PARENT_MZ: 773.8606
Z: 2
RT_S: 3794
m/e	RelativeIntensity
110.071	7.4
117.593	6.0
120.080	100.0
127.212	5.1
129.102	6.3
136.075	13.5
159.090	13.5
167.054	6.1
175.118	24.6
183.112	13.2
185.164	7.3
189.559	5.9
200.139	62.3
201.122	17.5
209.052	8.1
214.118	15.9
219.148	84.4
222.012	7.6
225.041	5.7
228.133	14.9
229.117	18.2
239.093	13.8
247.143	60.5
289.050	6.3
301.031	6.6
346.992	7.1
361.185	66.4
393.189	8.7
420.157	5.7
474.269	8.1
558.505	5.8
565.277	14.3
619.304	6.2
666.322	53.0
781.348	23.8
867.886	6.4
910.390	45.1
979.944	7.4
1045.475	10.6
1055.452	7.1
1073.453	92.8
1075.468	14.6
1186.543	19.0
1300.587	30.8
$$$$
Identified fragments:
m/z 175.118: y1 +R
m/z 393.189: y3 +SM
m/z 565.277: y5 +AT
m/z 666.322: y6 +T
m/z 781.348: y7 +D
m/z 910.390: y8 +E
m/z 1073.453: y9 +Y
m/z 1186.543: y10 +I
m/z 1300.587: y11 +N
m/z 247.143: b2 +FV
m/z 361.185: b3 +N
m/z 474.269: b4 +I
m/z 1055.452: y9-H2O
m/z 219.148: a2
m/z 200.139: int(NI-CO)
m/z 214.118: int(VN)
m/z 228.133: int(NI)
m/z 120.080: imm(F)
m/z 136.075: imm(Y)
Ranked matches: {"FVNIYEDTATSMR": "confident"}
Elemental formula: C67H103N17O23S
Monoisotopic mass: 1545.7133 Da
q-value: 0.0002
Measured neutral mass: 1545.707 Da
Residues whose order the peaks leave open: F1-V2, A9-T10, S11-M12

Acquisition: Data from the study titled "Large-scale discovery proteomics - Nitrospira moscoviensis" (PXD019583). Origin (species): Nitrospira moscoviensis. Conditions of this sample: run type: fraction series; strain: M-1; genome: NZ_CP011801.1; material: cells; medium: NOB mineral salts medium with nitrite; setting: membrane bioreactor, steady state; extract: soluble protein fraction, high pH reversed-phase fractionated; fraction: high pH fraction 5. Digestion was done with trypsin. Acquired on Q Exactive.